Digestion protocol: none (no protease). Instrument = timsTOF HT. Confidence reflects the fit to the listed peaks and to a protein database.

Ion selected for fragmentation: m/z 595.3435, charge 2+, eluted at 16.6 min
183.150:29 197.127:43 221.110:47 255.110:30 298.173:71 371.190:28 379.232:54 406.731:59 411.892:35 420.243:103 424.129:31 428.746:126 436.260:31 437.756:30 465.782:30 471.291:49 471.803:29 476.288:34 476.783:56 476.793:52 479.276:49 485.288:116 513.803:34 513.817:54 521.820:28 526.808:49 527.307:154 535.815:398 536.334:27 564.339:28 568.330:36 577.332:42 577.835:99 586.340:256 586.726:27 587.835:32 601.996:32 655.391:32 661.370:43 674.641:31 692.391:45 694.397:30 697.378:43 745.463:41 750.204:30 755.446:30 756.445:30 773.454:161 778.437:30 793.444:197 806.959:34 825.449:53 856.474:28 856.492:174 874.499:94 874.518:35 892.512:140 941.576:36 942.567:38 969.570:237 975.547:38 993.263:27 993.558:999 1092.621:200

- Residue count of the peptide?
  11 amino acid residues.

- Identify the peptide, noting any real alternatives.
  #1 PVTVTRTTITT (very strong, 99%)

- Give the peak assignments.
  y(2)	221.110
y(6)	692.391
y(7)	793.444
y(8)	892.512
y(9)	993.558
y(10)	1092.621
b(2)	197.127
b(3)	298.173
b(7)	755.446
b(8)	856.492
b(8)++	428.746
b(9)	969.570
b(9)++	485.288
b(10)++	535.815
y(8)-H2O	874.499
y(8)-H2O++	437.756
y(9)-H2O	975.547
b(4)-H2O	379.232
b(9)-H2O++	476.288
b(9)-NH3++	476.783
b(10)-H2O++	526.808
b(10)-NH3++	527.307
a(9)	941.576
parent-H2O++	586.340

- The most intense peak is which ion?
  It is y(9) at m/z 993.558: the last 9 residues (TVTRTTITT), charge 1+.